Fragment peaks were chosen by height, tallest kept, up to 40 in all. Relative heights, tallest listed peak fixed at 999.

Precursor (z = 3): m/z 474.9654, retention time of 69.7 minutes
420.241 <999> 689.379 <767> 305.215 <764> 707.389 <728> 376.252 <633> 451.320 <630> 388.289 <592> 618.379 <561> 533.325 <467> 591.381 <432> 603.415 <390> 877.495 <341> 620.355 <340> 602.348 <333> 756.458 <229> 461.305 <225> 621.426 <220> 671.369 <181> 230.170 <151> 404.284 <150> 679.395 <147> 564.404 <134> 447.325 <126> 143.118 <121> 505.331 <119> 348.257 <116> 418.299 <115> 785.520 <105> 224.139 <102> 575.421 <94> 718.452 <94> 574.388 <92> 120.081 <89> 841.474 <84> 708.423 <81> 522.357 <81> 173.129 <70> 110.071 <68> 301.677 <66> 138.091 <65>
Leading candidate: (+304.21)-DLQITPK(+304.21)
Assignment confidence: 0.50
Precursor neutral mass: 1421.874 Da
Peaks accounted for:
451.320 → y1+
420.241 → b1+
533.325 → b2+
756.458 → b4-H2O+
505.331 → a2+
305.215 → tag ion

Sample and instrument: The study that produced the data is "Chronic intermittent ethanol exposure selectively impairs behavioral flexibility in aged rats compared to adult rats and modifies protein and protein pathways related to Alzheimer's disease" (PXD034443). Sample: Rattus norvegicus. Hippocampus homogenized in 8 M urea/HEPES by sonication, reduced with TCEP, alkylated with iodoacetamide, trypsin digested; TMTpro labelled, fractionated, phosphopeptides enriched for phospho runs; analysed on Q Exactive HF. Digested with trypsin. Measurements were performed with Q Exactive HF as the instrument.